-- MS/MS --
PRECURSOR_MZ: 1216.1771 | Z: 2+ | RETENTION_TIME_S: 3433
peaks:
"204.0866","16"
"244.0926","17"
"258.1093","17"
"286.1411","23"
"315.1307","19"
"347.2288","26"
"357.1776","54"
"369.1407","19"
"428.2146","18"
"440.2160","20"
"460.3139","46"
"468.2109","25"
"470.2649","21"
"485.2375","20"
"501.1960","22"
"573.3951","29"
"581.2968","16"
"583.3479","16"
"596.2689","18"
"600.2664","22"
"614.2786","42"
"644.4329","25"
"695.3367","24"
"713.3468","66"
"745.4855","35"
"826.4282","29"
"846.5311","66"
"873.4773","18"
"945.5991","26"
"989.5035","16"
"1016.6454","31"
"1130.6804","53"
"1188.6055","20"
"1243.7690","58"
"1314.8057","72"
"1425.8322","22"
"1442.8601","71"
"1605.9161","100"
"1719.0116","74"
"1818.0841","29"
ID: LDQAGEVLYQALNAVTTAILTVK
Probability correct: 99%
Competing matches: -
PTMs: none; Calculated mass: 2430.3370 Da; Precursor mass error: +1.1 ppm; Matched intensity: 87%; Bonds covered: 18 of 22; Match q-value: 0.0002; Order not shown by the fragments: L1-Q3, T21-K23
Fragment matches: 244.0926 int(DQ) | 258.1093 int(AGE) | 286.1411 int(GEV) | 315.1307 int(DQA) | 347.2288 y3+ | 357.1776 b3+ | 428.2146 b4+ | 460.3139 y4+ | 468.2109 b5-NH3+ | 485.2375 b5+ | 573.3951 y5+ | 596.2689 b6-H2O+ | 614.2786 b6+ | 644.4329 y6+ | 695.3367 b7-H2O+ | 713.3468 b7+ | 745.4855 y7+ | 826.4282 b8+ | 846.5311 y8+ | 945.5991 y9+ | 989.5035 b9+ | 1016.6454 y10+ | 1130.6804 y11+ | 1188.6055 b11+ | 1243.7690 y12+ | 1314.8057 y13+ | 1425.8322 y14-NH3+ | 1442.8601 y14+ | 1605.9161 y15+ | 1719.0116 y16+ | 1818.0841 y17+

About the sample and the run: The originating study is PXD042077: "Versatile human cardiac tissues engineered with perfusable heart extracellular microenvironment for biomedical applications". Sample: Sus scrofa domesticus. Protein digestion was performed with trypsin. Mass spectrometer: Q Exactive HF. Fragmentation method: HCD.